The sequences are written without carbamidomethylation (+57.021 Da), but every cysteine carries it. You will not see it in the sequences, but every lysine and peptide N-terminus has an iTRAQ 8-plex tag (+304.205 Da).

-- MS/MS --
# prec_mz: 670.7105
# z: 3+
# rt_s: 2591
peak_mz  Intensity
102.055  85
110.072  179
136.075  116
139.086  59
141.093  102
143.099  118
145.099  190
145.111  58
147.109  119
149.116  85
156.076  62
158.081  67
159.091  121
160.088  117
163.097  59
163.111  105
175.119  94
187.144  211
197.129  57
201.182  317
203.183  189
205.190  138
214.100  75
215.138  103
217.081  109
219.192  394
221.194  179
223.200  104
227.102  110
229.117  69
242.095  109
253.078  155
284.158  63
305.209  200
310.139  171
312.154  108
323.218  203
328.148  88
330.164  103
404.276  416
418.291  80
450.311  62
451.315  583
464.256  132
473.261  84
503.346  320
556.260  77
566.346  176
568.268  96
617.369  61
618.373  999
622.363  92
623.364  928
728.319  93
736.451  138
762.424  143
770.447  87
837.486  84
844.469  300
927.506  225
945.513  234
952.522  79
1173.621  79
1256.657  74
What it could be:
#1 VVDPETLDTLGDK (99%)
Chemical formula: C74[13C]14H148N20[15N]2O30 | Theoretical neutral mass: 2009.1142 Da | Precursor mass error: -2.3 ppm | Source protein: Uncharacterized protein (C7M84_008479, A0A3R7PIL9) | Residues whose order the peaks leave open: P4-E5
Explained peaks: 102.06 is immonium E; 187.14 is int. TL-28; 197.13 is int. TL-18; 215.14 is int. TL; 217.08 is int. DT; 227.10 is int. PE; 229.12 is int. LD; 305.21 is intact tag; 310.14 is int. PET-18; 312.15 is int. VDP; 328.15 is int. PET; 330.16 is int. TLD; 404.28 is b1; 451.32 is y1; 503.35 is b2; 556.26 is int. PETLD; 566.35 is y2; 618.37 is b3; 623.36 is y3; 736.45 is y4; 837.49 is y5; 844.47 is b5; 927.51 is b6-18; 945.51 is b6; 952.52 is y6; 1173.62 is b8; 1256.66 is b9-18

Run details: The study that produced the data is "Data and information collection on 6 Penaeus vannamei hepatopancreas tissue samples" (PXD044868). Taxon: Penaeus vannamei. The sample: material: hepatopancreas; treatment: white spot syndrome virus infection; time: 12 h post infection. Digest: trypsin. Acquisition was done on Q Exactive HF.